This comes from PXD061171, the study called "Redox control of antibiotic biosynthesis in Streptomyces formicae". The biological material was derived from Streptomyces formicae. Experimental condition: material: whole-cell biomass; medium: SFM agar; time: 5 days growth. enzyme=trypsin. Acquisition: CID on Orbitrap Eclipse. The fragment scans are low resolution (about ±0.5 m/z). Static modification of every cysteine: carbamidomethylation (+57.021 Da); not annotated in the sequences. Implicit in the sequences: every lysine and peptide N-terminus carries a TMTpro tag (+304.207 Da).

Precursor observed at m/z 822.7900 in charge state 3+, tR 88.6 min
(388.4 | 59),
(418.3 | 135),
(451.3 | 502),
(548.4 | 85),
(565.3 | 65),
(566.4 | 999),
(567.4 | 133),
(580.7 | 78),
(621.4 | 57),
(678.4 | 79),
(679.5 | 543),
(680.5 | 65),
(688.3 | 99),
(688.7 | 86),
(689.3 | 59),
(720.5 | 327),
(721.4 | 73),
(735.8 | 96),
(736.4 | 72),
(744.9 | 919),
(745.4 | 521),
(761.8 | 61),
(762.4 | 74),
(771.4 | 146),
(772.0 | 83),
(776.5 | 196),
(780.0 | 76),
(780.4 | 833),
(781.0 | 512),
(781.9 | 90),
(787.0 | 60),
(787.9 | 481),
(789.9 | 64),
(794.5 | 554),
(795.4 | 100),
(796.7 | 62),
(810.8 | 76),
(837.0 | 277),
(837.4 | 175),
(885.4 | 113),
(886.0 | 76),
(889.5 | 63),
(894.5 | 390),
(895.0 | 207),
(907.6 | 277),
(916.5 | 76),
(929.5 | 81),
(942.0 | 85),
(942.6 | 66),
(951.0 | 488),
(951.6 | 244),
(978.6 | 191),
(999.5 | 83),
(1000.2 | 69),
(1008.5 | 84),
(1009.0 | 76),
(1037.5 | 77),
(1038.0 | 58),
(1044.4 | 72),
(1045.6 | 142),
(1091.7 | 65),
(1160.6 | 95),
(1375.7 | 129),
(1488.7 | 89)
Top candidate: LSNTPDLDSQLALDLDK (secure, 99%)
Modifications: only the fixed ones | Monoisotopic mass: 2465.3510 Da | Intensity explained: 68% | Cleavages seen: 11 of 16 | Measured neutral mass: 2465.348 Da | Residues the ladder does not order: S2-T4, P5-L7, S9-Q10
Annotated peaks: b1 418.3; y1 451.3; y2-18 548.4; y2 566.4; y2 M+1 567.4; y3 679.5; y3 M+1 680.5; b10^2+ 688.3; b4 720.5; b4 M+1 721.4; b11-18^2+ 735.8; b11^2+ 744.9; b12-18^2+ 771.4; y4-18 776.5; b12^2+ 780.4; y4 794.5; y4 M+1 795.4; b13^2+ 837.0; b14-18^2+ 885.4; y5-18 889.5; b14^2+ 894.5; y5 907.6; b15-18^2+ 942.0; b15^2+ 951.0; y6 978.6; b16-18^2+ 999.5; b16^2+ 1008.5; b7 1045.6; y7 1091.7; b8 1160.6; b10 1375.7; b11 1488.7